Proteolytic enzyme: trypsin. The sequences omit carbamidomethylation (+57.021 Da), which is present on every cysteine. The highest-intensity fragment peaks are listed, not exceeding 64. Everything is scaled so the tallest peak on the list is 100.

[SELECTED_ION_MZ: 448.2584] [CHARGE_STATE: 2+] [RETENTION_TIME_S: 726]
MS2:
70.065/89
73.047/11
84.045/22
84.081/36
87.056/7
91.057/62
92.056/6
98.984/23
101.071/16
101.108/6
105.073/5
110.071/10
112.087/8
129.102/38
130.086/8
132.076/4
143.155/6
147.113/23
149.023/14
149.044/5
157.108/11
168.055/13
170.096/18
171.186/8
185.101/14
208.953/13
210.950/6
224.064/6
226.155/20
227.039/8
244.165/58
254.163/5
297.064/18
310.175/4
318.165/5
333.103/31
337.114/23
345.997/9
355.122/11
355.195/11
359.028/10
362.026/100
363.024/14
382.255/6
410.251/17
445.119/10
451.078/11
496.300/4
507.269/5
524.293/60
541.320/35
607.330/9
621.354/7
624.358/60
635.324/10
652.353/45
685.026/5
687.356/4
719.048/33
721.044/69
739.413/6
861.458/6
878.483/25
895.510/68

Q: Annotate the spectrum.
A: 147.113 (y1 +K) | 244.165 (y2 +P) | 739.413 (y7) | 254.163 (b2 +RP) | 410.251 (b4 +GV) | 524.293 (b5 +N) | 652.353 (b6 +Q) | 129.102 (y1-H2O) | 130.086 (y1-NH3) | 226.155 (y2-H2O) | 355.195 (y3-NH3) | 507.269 (b5-NH3) | 635.324 (b6-NH3) | 318.165 (b6-NH3^2+) | 382.255 (a4) | 496.300 (a5) | 624.358 (a6) | 895.510 (prec) | 70.065 (immonium P) | 84.045 (immonium Q-NH3) | 84.081 (immonium K-NH3) | 87.056 (immonium N) | 101.071 (immonium Q) | 101.108 (immonium K) | 112.087 (immonium R-NH3)

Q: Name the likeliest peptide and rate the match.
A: RPGVNQPK
P(correct): 99%
Also possible: n/a

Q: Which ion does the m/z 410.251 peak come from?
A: The peak at m/z 410.251 is assigned to b4, which represents the first 4 residues (RPGV), charge 1+.

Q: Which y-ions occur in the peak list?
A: y1, y2 and y7.

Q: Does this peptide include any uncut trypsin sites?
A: Missed sites: 0.